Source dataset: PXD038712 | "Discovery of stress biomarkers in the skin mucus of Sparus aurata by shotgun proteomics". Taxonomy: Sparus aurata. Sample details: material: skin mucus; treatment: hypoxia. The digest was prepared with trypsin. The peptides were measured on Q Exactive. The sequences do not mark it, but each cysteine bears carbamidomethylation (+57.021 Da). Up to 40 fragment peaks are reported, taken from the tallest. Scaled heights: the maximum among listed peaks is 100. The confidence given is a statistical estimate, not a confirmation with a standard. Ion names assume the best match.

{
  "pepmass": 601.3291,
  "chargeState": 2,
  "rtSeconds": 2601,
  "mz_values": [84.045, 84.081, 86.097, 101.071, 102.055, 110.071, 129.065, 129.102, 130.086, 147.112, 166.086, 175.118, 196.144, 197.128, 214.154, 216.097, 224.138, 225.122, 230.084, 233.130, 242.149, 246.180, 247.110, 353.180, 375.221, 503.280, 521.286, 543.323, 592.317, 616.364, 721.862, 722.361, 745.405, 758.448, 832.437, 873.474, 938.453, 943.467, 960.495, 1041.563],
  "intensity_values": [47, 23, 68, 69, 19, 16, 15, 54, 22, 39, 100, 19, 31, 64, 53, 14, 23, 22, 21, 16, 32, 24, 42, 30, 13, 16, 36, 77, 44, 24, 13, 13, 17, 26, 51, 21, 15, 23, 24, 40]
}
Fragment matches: y1+ +K = 147.112 | y2+ +V = 246.180 | y3+ +E = 375.221 | y4+ +Q = 503.280 | y5+ +L = 616.364 | y6+ +E = 745.405 | y7+ +S = 832.437 | y8+ +Q = 960.495 | b2+ +QL = 242.149 | y1-H2O+ = 129.102 | y1-NH3+ = 130.086 | y8-NH3+ = 943.467 | b2-H2O+ = 224.138 | b2-NH3+ = 225.122 | b3-NH3+ = 353.180 | b8-H2O+ = 938.453 | a1+ = 101.071 | a2+ = 214.154 | p-H2O++ = 592.317 | internal-QS = 216.097 | imm(E-H2O) = 84.045 | imm(K-NH3) = 84.081 | imm(L/I) = 86.097 | imm(E) = 102.055
First choice: QLQSELQEVK
P(correct): 0.90
Other possibilities: none
Theoretical neutral mass: 1200.6350 Da
Precursor mass error: +7.2 ppm
Share of listed intensity explained: 58%
Bonds covered: 8 of 9
From protein: AIG1-type G domain-containing protein (A0A671XGK3)
Neutral mass: 1200.644 Da
Stretches of unproven order: Q1-L2